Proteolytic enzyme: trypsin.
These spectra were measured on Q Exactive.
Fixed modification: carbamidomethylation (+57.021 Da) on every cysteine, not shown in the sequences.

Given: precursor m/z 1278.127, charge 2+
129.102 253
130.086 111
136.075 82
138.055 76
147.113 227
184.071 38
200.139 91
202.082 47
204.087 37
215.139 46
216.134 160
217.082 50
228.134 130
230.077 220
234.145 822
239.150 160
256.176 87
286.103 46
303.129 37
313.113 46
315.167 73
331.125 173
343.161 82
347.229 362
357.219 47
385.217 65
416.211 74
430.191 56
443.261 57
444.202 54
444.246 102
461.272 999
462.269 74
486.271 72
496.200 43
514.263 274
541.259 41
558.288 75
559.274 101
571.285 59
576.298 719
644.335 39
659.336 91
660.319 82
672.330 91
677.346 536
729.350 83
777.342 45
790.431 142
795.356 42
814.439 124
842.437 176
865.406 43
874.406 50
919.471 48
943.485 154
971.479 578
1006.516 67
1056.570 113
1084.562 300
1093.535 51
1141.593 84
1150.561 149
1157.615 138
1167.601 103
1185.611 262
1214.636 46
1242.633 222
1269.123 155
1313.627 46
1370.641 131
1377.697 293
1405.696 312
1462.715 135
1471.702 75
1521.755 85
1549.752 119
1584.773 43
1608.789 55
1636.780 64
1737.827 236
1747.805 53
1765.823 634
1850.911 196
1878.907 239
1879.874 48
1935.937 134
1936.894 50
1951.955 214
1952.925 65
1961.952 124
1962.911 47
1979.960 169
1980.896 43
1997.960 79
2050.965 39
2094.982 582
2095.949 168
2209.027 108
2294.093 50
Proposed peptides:
1. VREEGTGLELTGYGSSEITN[+0.9840]NLSK | 0.98
Calculated monoisotopic mass: 2554.2399 Da
Backbone bonds with an ion: 22 of 23
Precursor neutral mass: 2554.239 Da
Stretches of unproven order: V1-R2
Fragment assignments: 129.102 = y1-H2O, 130.086 = y1-NH3, 136.075 = immonium Y, 147.113 = y1, 200.139 = int NL-CO, 202.082 = int N[+0.9840]N-CO, 215.139 = int LT, 216.134 = y2-H2O, 217.082 = int SE, 228.134 = int NL, 230.077 = int N[+0.9840]N, 234.145 = y2, 239.150 = b2-NH3, 256.176 = b2, 313.113 = int TN[+0.9840]N-H2O, 315.167 = int NLS, 331.125 = int TN[+0.9840]N, 343.161 = int N[+0.9840]NL, 347.229 = y3, 385.217 = b3, 430.191 = int N[+0.9840]NLS, 443.261 = y4-H2O, 444.246 = y4-NH3, 461.272 = y4, 486.271 = a4, 514.263 = b4, 558.288 = y5-H2O, 559.274 = y5-NH3, 571.285 = b5, 576.298 = y5, 644.335 = a6, 659.336 = y6-H2O, 660.319 = y6-NH3, 672.330 = b6, 677.346 = y6, 729.350 = b7, 790.431 = y7, 814.439 = a8, 842.437 = b8, 874.406 = b17-H2O²⁺, 919.471 = y8, 943.485 = a9, 971.479 = b9, 1056.570 = a10, 1084.562 = b10, 1093.535 = y10, 1150.561 = y11, 1157.615 = a11, 1167.601 = b11-H2O, 1185.611 = b11, 1214.636 = a12, 1242.633 = b12, 1269.123 = prec-H2O²⁺, 1313.627 = y12, 1370.641 = y13, 1377.697 = a13, 1405.696 = b13, 1462.715 = b14, 1471.702 = y14, 1521.755 = a15, 1549.752 = b15, 1584.773 = y15, 1608.789 = a16, 1636.780 = b16, 1737.827 = a17, 1747.805 = b17-H2O, 1765.823 = b17, 1850.911 = a18, 1878.907 = b18, 1951.955 = a19, 1961.952 = b19-H2O, 1962.911 = b19-NH3, 1979.960 = b19, 2094.982 = b20, 2209.027 = b21